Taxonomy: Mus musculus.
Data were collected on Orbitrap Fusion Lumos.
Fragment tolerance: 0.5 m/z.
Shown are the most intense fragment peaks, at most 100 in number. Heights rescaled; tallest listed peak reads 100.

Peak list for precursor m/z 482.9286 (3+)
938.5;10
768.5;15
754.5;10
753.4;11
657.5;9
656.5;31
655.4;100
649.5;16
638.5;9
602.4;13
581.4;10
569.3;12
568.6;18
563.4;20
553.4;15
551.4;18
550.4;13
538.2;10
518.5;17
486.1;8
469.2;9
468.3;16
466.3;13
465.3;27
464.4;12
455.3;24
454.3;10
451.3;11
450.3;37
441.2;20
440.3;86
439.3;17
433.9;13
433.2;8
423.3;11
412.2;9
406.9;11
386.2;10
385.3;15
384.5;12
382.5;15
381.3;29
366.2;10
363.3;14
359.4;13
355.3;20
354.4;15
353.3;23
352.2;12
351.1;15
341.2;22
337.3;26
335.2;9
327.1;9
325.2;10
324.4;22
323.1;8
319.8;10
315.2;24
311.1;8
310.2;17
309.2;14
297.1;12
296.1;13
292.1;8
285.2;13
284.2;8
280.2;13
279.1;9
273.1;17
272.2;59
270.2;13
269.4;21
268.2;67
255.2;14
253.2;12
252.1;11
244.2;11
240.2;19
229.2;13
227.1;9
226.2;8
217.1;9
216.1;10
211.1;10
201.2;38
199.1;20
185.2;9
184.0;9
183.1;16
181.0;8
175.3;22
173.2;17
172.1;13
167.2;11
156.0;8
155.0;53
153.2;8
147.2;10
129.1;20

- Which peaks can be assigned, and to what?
  y1 +R	175.3
y2 +P	272.2
y3 +S[+79.9663]	439.3
y4 +V	538.2
y6 +SQ	753.4
y7^2+ +L	433.9
b2 +LS	201.2
b5 +LPG	468.3
b6 +L	581.4
y3-H3PO4	341.2
y4-H3PO4	440.3
y6-H3PO4	655.4
a2	173.2
precursor-H3PO4^3+	450.3
y4-H3PO4 iso1	441.2
y6-H3PO4 iso1	656.5

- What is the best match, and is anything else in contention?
  LSLPGLLSQVS[+79.9663]PR
Chance of being right: 99%
Could also be: none close

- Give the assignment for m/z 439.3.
  You are looking at y3 at m/z 439.3, which corresponds to the last 3 residues (SPR), charge 1+.

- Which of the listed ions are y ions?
  y1, y2, y3, y4, y6 and y7.

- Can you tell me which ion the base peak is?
  The annotation at m/z 655.4 is y6-H3PO4, which stands for the last 6 residues (SQVSPR), charge 1+ after loss of phosphoric acid.

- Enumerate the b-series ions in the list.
  b2, b5 and b6.